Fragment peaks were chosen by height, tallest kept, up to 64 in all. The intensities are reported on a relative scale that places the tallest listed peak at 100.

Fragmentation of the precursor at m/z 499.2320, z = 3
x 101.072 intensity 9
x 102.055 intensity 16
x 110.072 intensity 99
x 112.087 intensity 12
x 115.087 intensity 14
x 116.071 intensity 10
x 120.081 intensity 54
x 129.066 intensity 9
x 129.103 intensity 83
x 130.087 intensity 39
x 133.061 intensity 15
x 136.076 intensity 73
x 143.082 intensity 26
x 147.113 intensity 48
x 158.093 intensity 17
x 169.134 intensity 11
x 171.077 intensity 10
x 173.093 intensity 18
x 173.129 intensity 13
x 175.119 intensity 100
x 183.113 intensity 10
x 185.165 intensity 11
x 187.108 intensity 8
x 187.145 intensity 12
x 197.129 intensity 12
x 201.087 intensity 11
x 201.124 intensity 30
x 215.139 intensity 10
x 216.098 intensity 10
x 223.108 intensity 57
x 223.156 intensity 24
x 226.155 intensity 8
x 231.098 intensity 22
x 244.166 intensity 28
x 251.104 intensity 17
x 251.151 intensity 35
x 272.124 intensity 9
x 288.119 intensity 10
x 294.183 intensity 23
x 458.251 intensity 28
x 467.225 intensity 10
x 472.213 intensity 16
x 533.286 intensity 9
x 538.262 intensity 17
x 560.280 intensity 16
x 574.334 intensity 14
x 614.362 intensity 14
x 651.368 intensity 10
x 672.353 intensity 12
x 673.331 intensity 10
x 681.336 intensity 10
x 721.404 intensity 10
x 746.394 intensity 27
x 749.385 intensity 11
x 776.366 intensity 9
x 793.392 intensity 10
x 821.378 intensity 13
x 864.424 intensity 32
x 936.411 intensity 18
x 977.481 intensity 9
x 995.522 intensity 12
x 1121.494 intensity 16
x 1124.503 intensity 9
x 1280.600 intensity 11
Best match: NTGVILANDANAER with a calcium ion in place of two protons (+37.947 Da) (unlocalised) [20%] / YNNRC[Carbamidomethyl]LDGQPMK [15%]
Neutral mass: 1494.674 Da
Peak labels under the best match:
175.119 y1
936.411 b9
158.093 y1-NH3
560.280 y5
472.213 y4-NH3
102.055 E immonium
1121.494 b11
112.087 R-NH3 immonium
1280.600 y12
216.098 b2
1124.503 y10

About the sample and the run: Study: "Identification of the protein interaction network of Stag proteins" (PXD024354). Organism of origin: Homo sapiens. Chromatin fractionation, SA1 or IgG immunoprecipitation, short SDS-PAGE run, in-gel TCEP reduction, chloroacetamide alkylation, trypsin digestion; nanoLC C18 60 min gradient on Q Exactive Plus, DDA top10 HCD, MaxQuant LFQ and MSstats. The sample: strain: HCT116 RAD21-mAID-mClover OsTIR1; material: chromatin-bound protein immunoprecipitate. Digested with trypsin. Multiply charged fragments may be listed at their singly charged m/z, since the data were charge-deconvoluted.